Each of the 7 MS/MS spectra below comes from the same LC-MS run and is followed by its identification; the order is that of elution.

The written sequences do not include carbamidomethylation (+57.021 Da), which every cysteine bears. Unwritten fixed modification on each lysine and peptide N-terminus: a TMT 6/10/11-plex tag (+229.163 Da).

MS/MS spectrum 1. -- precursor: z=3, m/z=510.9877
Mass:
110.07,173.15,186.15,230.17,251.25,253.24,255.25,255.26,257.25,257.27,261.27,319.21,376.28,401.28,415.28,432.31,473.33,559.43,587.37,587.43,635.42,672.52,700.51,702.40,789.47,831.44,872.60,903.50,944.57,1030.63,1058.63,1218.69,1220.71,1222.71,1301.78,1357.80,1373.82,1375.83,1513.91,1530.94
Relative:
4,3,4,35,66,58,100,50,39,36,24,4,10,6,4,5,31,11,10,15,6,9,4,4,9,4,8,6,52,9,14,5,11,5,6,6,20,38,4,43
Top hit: KLEDNPK
Confidence: 99%
Mods: only the fixed ones; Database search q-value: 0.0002
What each peak is: 376.28 y1, 473.33 y2, 587.37 y3, 702.40 y4, 831.44 y5, 587.43 b1, 700.51 b2, 415.28 b3²⁺, 944.57 b4, 1058.63 b5, 559.43 a1, 672.52 a2, 1030.63 a5, 1530.94 prec, 230.17 whole tag

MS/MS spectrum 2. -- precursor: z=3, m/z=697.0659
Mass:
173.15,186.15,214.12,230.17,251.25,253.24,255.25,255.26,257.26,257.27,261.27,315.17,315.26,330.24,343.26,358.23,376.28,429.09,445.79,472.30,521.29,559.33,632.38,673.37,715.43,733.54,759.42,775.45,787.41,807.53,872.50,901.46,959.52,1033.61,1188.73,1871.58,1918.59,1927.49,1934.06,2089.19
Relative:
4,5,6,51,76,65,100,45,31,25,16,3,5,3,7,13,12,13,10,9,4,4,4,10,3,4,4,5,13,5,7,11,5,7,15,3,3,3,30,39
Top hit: LESNNNPETQKK
Confidence: 90%
Mods: only the fixed ones; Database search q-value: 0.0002
What each peak is: 376.28 y1, 733.54 y2, 1188.73 y6, 343.26 b1, 472.30 b2, 559.33 b3, 673.37 b4, 787.41 b5, 901.46 b6, 315.26 a1, 759.42 a5, 2089.19 prec, 230.17 whole tag

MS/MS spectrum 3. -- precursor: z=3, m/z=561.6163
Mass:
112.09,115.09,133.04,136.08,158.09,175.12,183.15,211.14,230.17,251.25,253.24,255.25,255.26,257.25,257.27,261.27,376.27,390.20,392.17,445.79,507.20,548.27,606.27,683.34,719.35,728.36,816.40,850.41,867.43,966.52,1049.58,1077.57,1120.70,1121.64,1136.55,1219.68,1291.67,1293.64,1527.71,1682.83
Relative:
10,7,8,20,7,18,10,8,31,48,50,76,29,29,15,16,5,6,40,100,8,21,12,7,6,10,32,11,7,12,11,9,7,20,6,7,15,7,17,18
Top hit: CTGYRPIVDGCR
Confidence: 99%
Mods: only the fixed ones; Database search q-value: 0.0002
What each peak is: 175.12 y1, 392.17 y3, 507.20 y4, 606.27 y5, 719.35 y6, 816.40 y7, 1293.64 y11, 390.20 b1, 548.27 b3, 867.43 b5, 1077.57 b7, 1291.67 b9, 158.09 y1-NH3, 850.41 b5-NH3, 1049.58 a7, 1682.83 prec, 112.09 imm. R-NH3, 133.04 imm. C(cam), 136.08 imm. Y, 230.17 whole tag

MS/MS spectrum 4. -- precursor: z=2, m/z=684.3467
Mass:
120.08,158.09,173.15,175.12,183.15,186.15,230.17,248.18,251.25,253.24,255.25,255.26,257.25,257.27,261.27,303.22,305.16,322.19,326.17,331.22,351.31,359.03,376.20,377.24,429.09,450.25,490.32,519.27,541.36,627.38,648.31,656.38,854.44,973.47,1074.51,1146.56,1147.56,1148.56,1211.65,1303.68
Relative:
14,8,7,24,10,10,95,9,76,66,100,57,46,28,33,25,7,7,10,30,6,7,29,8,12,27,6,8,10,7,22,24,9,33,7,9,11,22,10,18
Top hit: TPLDM(+15.99)DQFR
Confidence: 99%
Mods: oxidation on M5; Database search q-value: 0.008
What each peak is: 175.12 y1, 322.19 y2, 450.25 y3, 331.22 b1, 541.36 b3, 656.38 b4, 158.09 y1-NH3, 305.16 y2-NH3, 648.31 y5-CH4SO, 973.47 y8-CH4SO, 854.44 b6-CH4SO, 303.22 a1, 120.08 imm. F, 230.17 whole tag

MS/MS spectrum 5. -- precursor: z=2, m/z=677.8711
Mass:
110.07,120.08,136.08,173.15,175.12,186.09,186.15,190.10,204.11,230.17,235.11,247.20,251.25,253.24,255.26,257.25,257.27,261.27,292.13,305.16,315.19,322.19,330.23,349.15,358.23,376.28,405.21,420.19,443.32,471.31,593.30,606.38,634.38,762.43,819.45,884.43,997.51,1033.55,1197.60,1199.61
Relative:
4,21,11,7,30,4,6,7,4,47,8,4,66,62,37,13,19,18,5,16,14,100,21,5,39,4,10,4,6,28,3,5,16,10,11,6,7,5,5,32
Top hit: QLYQGVDFR
Confidence: 99%
Mods: only the fixed ones; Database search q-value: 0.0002
What each peak is: 175.12 y1, 322.19 y2, 593.30 y5, 884.43 y7, 997.51 y8, 358.23 b1, 471.31 b2, 634.38 b3, 762.43 b4, 819.45 b5, 1033.55 b7, 305.16 y2-NH3, 420.19 y3-NH3, 330.23 a1, 443.32 a2, 606.38 a3, 186.09 QG internal, 292.13 YQ internal, 349.15 YQG internal, 405.21 LYQ internal, 120.08 imm. F, 136.08 imm. Y, 230.17 whole tag

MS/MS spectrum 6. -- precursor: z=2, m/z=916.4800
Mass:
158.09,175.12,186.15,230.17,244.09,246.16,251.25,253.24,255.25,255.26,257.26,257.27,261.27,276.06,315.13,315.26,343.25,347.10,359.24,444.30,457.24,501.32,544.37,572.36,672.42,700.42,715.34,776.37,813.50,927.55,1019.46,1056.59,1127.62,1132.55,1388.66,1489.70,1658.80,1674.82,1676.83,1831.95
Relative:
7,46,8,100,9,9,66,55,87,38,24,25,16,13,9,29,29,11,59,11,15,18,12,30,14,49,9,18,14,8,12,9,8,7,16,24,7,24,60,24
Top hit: LTGAQINEAACDLAR
Confidence: 99%
Mods: only the fixed ones; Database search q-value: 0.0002
What each peak is: 175.12 y1, 246.16 y2, 359.24 y3, 776.37 y7, 1019.46 y9, 1132.55 y10, 1388.66 y13, 1489.70 y14, 343.25 b1, 444.30 b2, 501.32 b3, 572.36 b4, 700.42 b5, 813.50 b6, 927.55 b7, 1056.59 b8, 1127.62 b9, 158.09 y1-NH3, 457.24 y4-NH3, 315.26 a1, 544.37 a4, 672.42 a5, 1831.95 prec, 244.09 NE internal, 276.06 CD internal, 315.13 NEA internal, 347.10 ACD internal, 230.17 whole tag

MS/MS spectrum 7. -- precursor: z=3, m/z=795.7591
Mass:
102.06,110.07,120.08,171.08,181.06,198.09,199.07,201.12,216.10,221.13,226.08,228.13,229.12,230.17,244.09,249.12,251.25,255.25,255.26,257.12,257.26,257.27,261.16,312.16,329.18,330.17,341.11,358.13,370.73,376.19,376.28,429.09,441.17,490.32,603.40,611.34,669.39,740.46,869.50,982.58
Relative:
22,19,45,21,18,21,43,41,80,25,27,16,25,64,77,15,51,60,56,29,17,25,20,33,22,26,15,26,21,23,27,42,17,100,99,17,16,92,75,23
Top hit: VPGNNAM(+15.99)VSCLQEHLNK
Confidence: 90%
Mods: oxidation on M7; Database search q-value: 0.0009
What each peak is: 376.28 y1, 490.32 y2, 603.40 y3, 740.46 y4, 370.73 y4²⁺, 869.50 y5, 102.06 imm. E, 110.07 imm. H, 230.17 whole tag

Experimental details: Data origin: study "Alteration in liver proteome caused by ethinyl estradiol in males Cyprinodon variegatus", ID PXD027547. The sample was prepared from Cyprinodon variegatus. Experimental condition: run type: fraction series; material: liver; sex: male; TMT mix: 5 ethinyl estradiol 100 ng/L pools and 5 solvent control (DMSO) pools; time: 7 days exposure. Enzyme: trypsin. These spectra were measured on LTQ Orbitrap Elite.